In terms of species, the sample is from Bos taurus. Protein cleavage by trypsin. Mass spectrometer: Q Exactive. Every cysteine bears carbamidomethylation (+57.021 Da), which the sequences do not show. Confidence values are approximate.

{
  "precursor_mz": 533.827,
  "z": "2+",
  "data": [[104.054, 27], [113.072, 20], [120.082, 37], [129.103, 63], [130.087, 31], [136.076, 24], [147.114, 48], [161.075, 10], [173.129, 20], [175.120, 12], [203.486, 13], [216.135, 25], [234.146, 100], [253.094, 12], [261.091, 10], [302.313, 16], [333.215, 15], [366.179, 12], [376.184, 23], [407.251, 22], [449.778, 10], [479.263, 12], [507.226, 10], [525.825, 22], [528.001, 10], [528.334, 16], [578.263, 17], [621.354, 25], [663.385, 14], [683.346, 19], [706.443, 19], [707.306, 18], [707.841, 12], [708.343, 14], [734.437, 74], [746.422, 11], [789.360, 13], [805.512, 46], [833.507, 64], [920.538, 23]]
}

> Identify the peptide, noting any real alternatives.
RFLFGLVSK, 99%

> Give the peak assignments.
imm F 120.082, y1-H2O 129.103, y1-NH3 130.087, y1 147.114, y2-H2O 216.135, y2 234.146, y3 333.215, b5 621.354, a6 706.443, b6 734.437, a7 805.512, b7 833.507, b8 920.538

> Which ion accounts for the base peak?
m/z 234.146 is y2: the last 2 residues (SK), charge 1+.